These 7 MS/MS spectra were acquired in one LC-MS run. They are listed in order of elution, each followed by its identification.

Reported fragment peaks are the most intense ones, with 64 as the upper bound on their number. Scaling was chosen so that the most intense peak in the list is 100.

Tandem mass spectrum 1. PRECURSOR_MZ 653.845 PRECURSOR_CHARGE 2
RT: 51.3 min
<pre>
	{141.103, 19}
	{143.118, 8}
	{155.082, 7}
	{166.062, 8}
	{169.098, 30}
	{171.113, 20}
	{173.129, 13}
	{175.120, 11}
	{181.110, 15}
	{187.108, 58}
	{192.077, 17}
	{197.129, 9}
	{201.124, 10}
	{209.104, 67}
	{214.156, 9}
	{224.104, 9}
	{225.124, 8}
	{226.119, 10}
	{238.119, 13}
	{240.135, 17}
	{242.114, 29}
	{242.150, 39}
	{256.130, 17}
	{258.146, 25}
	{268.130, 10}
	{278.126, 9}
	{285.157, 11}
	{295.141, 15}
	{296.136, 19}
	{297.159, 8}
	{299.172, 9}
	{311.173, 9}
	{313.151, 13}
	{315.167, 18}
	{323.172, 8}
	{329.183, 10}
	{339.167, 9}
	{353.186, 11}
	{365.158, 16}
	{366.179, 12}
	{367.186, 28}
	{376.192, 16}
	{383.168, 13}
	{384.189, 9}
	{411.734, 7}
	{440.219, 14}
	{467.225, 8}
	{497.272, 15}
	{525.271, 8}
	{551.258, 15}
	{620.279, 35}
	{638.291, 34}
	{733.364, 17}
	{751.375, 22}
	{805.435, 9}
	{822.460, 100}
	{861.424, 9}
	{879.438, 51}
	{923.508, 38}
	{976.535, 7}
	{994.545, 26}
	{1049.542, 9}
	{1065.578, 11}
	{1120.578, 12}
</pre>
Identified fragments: 175.12 (y1) | 224.10 (b3-H2O) | 226.12 (int(GPA)) | 240.14 (int(PAA)) | 242.11 (b3) | 285.16 (a4) | 295.14 (b4-H2O) | 297.16 (int(GPAA)) | 313.15 (b4) | 366.18 (b5-H2O) | 384.19 (b5) | 411.73 (y7^2) | 467.23 (b6-H2O) | 805.44 (y7-NH3) | 822.46 (y7) | 923.51 (y8) | 976.54 (y9-H2O) | 994.55 (y9) | 1065.58 (y10)
Candidate: SGPAATPTAQHLR - 0.85 or anything else - 0.15

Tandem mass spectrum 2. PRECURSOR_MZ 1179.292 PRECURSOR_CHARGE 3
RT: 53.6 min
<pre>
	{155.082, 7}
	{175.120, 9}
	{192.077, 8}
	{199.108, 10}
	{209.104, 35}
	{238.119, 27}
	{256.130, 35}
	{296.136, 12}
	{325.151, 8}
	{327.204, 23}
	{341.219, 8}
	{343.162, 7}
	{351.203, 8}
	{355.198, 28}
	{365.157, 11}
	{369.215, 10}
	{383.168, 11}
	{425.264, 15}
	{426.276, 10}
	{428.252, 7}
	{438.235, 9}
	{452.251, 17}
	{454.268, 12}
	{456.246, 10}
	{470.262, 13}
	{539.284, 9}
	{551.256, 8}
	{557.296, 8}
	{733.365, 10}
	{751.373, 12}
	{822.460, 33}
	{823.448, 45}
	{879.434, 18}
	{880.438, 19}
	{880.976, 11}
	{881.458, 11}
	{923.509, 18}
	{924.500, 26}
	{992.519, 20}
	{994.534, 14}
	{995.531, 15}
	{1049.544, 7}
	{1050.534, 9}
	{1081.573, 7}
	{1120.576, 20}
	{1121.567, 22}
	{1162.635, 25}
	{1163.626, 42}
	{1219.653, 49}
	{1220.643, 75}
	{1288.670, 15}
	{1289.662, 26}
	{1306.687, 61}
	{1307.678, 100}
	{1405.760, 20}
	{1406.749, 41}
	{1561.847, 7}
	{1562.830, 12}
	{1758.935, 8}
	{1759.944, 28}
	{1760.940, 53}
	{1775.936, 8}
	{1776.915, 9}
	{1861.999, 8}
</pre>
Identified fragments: 155.08 (int(PG)) | 175.12 (y1) | 199.11 (int(TP)) | 209.10 (b2) | 238.12 (int(SPA-H2O)) | 256.13 (int(SPA)) | 296.14 (b3) | 341.22 (int(LGAV)) | 343.16 (int(SSPA)) | 355.20 (int(AVSP)) | 365.16 (b4-H2O) | 369.22 (int(PASL)) | 383.17 (b4) | 425.26 (y3) | 438.24 (int(PAATP)) | 454.27 (int(PTGVV)) | 470.26 (int(PGTLT)) | 539.28 (int(PAATPT)) | 551.26 (b6) | 733.37 (b8-H2O) | 751.37 (b8) | 823.45 (y7) | 879.43 (b9) | 880.44 (b9 13C) | 880.98 (y18^2) | 924.50 (y8) | 992.52 (b10) | 995.53 (y9) | 1049.54 (b11) | 1120.58 (b12) | 1163.63 (y11) | 1219.65 (b13) | 1220.64 (y12) | 1288.67 (b14-H2O) | 1289.66 (b14-NH3) | 1306.69 (b14) | 1307.68 (y13) | 1405.76 (b31^2) | 1406.75 (y14) | 1562.83 (y16) | 1758.94 (b19-NH3) | 1760.94 (y18) | 1775.94 (b19) | 1862.00 (y19)
Candidate: AHSSPASLQLGAVSPGTLTPTGVVSGPAATPTAQ[Deamidated]HLR - 0.90

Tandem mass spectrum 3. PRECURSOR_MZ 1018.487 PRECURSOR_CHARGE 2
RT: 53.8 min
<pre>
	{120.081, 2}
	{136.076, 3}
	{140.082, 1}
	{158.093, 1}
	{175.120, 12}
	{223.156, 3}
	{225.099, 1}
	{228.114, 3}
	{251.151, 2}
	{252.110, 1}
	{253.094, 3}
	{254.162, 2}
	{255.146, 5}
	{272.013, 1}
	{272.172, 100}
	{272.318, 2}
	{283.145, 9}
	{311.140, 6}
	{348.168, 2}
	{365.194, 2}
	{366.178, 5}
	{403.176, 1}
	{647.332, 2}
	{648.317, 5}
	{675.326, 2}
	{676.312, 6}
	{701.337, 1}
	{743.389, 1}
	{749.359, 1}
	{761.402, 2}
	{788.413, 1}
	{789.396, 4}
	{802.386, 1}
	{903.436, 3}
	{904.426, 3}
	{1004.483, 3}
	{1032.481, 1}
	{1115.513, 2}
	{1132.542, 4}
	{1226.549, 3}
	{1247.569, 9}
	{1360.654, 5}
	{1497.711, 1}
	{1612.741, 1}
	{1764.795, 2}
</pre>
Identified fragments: 120.08 (Imm-F) | 136.08 (Imm-Y) | 158.09 (y1-NH3) | 175.12 (y1) | 223.16 (int(HI-CO)) | 225.10 (int(N[Deamidated]H-CO)) | 251.15 (int(HI)) | 253.09 (int(N[Deamidated]H)) | 254.16 (y2-H2O) | 255.15 (y2-NH3) | 272.17 (y2) | 283.15 (a2) | 311.14 (b2) | 366.18 (int(LN[Deamidated]H)) | 648.32 (a5) | 676.31 (b5) | 701.34 (y5) | 749.36 (y12^2) | 761.40 (a6) | 789.40 (b6) | 802.39 (y6) | 903.44 (y7) | 904.43 (b7) | 1004.48 (y8) | 1032.48 (b8) | 1115.51 (b9-H2O) | 1132.54 (y9) | 1247.57 (y10) | 1360.65 (y11) | 1497.71 (y12) | 1612.74 (y13) | 1764.80 (b14)
Candidate: YFLN[Deamidated]HIDQTTTWQDPR - 0.99

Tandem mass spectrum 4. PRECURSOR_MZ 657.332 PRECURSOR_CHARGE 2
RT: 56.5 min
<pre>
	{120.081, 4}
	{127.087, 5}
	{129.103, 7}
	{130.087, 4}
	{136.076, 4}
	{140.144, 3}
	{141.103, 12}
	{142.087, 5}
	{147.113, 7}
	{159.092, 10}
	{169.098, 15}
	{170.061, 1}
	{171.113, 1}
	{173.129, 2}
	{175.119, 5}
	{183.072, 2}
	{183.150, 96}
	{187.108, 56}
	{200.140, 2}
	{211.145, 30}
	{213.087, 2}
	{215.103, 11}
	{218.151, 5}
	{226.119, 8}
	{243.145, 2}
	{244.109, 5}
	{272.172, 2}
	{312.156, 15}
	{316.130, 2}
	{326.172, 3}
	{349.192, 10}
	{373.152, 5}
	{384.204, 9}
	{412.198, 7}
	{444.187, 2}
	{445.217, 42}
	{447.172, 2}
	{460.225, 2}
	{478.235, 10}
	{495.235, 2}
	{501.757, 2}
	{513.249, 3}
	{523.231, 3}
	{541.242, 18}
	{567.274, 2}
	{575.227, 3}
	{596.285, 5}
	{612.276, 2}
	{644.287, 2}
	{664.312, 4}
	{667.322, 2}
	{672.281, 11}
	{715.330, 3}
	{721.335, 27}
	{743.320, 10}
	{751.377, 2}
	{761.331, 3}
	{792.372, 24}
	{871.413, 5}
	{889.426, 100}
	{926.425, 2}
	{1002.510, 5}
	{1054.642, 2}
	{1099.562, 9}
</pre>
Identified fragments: 129.10 (y1-H2O) | 130.09 (y1-NH3) | 141.10 (int(PA-CO)) | 147.11 (y1) | 159.09 (Imm-W) | 169.10 (int(PA)) | 183.15 (int(PL-CO)) | 187.11 (a2) | 200.14 (y2-H2O) | 211.15 (int(PL)) | 215.10 (b2) | 218.15 (y2) | 226.12 (int(PAG)) | 244.11 (int(GW)) | 312.16 (b3) | 316.13 (int(WE)) | 349.19 (y3) | 373.15 (int(GWE)) | 412.20 (int(PAGW)) | 444.19 (int(AGWE)) | 445.22 (y8^2) | 447.17 (int(WEM)) | 460.23 (y4-H2O) | 478.24 (y4) | 501.76 (y9^2) | 541.24 (int(PAGWE)) | 664.31 (y5) | 672.28 (int(PAGWEM)) | 721.34 (y6) | 792.37 (y7) | 871.41 (y8-H2O) | 889.43 (y8) | 1002.51 (y9) | 1099.56 (y10)
Candidate: DVPLPAGWEMAK - 0.99

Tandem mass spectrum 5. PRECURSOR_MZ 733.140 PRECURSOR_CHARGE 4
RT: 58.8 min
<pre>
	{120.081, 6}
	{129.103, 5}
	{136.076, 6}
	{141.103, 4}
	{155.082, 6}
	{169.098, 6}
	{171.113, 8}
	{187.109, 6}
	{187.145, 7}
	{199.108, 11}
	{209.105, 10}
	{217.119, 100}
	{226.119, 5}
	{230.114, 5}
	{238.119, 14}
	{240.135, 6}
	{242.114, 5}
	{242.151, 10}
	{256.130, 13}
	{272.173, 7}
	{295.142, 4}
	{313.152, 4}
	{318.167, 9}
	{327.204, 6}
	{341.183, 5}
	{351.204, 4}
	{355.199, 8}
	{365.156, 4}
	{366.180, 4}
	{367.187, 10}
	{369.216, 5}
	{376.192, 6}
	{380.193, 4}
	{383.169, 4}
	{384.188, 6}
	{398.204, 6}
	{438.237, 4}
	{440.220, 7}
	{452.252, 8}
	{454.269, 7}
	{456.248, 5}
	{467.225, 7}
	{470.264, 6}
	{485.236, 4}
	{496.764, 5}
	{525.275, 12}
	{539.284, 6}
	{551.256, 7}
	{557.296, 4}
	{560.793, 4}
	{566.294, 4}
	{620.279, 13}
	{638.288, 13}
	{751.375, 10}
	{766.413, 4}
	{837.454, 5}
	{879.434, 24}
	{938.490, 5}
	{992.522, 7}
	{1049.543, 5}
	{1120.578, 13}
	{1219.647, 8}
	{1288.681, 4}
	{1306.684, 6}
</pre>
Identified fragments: 141.10 (int(PA-CO)) | 155.08 (int(PG)) | 169.10 (int(PA)) | 171.11 (int(LG)) | 187.11 (int(VS)) | 199.11 (y2-H2O) | 209.11 (b2) | 217.12 (y2) | 226.12 (int(GPA)) | 238.12 (int(SPA-H2O)) | 240.14 (int(PAA)) | 242.11 (int(SPG)) | 242.15 (int(LQ)) | 256.13 (int(SPA)) | 313.15 (int(SGPA)) | 318.17 (y3) | 341.18 (int(VSPG)) | 355.20 (int(AVSP)) | 365.16 (b4-H2O) | 367.19 (b8-H2O^2) | 369.22 (int(PASL)) | 376.19 (b8^2) | 383.17 (b4) | 438.24 (int(PAATP)) | 440.22 (b9^2) | 454.27 (int(PTGVV)) | 470.26 (int(PGTLT)) | 496.76 (b10^2) | 525.28 (b11^2) | 539.28 (y6-H2O) | 551.26 (b6) | 557.30 (y6) | 560.79 (b12^2) | 620.28 (b7-H2O) | 638.29 (b7) | 751.38 (b8) | 879.43 (b9) | 938.49 (y11-H2O) | 992.52 (b10) | 1049.54 (b11) | 1120.58 (b12) | 1219.65 (b13) | 1288.68 (b14-H2O) | 1306.68 (b14)
Candidate: AHSSPASLQLGAVSPGTLTPTGVVSGPAATPT - 0.90

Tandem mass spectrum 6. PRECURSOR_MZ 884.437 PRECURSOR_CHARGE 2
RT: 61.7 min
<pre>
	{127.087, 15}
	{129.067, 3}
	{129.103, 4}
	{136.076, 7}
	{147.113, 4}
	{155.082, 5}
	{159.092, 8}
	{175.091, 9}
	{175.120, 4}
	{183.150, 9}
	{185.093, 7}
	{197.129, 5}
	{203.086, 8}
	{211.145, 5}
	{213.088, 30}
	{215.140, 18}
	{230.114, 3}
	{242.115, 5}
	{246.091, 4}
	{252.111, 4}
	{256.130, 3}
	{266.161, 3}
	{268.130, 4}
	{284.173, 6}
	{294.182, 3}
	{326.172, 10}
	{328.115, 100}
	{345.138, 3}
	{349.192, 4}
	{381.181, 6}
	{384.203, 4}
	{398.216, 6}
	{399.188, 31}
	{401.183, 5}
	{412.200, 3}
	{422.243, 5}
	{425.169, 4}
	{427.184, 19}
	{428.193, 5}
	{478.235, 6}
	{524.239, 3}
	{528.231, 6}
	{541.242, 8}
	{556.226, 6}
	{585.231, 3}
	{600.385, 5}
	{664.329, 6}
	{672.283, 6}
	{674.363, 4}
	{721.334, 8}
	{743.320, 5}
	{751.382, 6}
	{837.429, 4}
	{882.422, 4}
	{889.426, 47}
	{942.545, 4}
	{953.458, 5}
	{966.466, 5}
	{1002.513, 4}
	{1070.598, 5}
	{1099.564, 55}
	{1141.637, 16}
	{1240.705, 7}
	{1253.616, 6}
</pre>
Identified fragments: 129.10 (y1-H2O) | 147.11 (y1) | 159.09 (Imm-W) | 215.14 (a2) | 326.17 (int(IPD)) | 328.12 (int(PDD)) | 349.19 (y3) | 412.20 (int(PAGW)) | 427.18 (int(PDDV)) | 478.24 (y4) | 524.24 (int(PDDVP)) | 541.24 (int(PAGWE)) | 672.28 (int(PAGWEM)) | 721.33 (y6) | 889.43 (y8) | 1002.51 (y9) | 1099.56 (y10)
Candidate: EIPDDVPLPAGWEMAK - 0.90

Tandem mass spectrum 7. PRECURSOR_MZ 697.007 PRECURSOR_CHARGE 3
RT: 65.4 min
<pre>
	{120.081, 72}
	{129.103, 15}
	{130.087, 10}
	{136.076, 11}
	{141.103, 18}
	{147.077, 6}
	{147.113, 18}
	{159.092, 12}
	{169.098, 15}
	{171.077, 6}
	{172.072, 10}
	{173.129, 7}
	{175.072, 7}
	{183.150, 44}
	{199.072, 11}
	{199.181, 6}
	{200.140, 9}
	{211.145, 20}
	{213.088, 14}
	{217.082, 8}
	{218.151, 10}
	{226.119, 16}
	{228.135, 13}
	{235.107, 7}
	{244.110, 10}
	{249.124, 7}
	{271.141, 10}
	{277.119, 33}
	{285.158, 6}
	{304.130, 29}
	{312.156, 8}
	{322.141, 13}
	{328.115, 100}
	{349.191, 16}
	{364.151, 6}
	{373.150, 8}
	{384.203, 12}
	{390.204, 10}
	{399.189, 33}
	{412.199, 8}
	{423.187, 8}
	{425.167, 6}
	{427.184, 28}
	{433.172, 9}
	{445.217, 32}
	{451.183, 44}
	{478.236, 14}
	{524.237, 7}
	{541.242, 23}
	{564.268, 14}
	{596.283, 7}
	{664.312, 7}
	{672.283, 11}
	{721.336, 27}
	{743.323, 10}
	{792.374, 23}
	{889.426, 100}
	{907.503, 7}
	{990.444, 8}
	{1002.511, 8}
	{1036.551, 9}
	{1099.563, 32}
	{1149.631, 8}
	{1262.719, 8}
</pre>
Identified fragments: 120.08 (Imm-F) | 129.10 (y1-H2O) | 130.09 (y1-NH3) | 141.10 (int(PA-CO)) | 147.08 (a2) | 147.11 (y1) | 159.09 (Imm-W) | 169.10 (int(PA)) | 175.07 (b2) | 183.15 (int(IP-CO)) | 200.14 (y2-H2O) | 211.15 (int(IP)) | 213.09 (int(PD)) | 218.15 (y2) | 226.12 (int(PAG)) | 235.11 (int(SF)) | 244.11 (int(GW)) | 249.12 (int(FE-CO)) | 277.12 (int(FE)) | 304.13 (b3-H2O) | 312.16 (int(DVP)) | 322.14 (b3) | 328.12 (int(PDD)) | 349.19 (y3) | 364.15 (int(SFE)) | 373.15 (int(GWE)) | 390.20 (int(FEI)) | 412.20 (int(PAGW)) | 423.19 (a4) | 427.18 (int(PDDV)) | 433.17 (b4-H2O) | 445.22 (y8^2) | 451.18 (b4) | 478.24 (y4) | 524.24 (int(PDDVP)) | 541.24 (int(PAGWE)) | 564.27 (b5) | 664.31 (y5) | 672.28 (int(PAGWEM)) | 721.34 (y6) | 792.37 (y7) | 889.43 (y8) | 990.44 (b9) | 1002.51 (y9) | 1099.56 (y10)
Candidate: SSFEIPDDVPLPAGWEMAK - 0.99

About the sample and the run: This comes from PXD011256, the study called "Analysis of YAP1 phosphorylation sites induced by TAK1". Source species: Homo sapiens. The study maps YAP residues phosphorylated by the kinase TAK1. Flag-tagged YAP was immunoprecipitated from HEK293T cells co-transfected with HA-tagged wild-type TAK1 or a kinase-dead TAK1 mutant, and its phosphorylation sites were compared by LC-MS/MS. The sample: strain: HEK293T; material: cells; genotype: Flag-YAP with HA-TAK1 kinase-dead overexpression; extract: anti-Flag immunoprecipitate (YAP). Protease for the digest: trypsin. Mass spectrometer LTQ Orbitrap Elite, fragmentation HCD.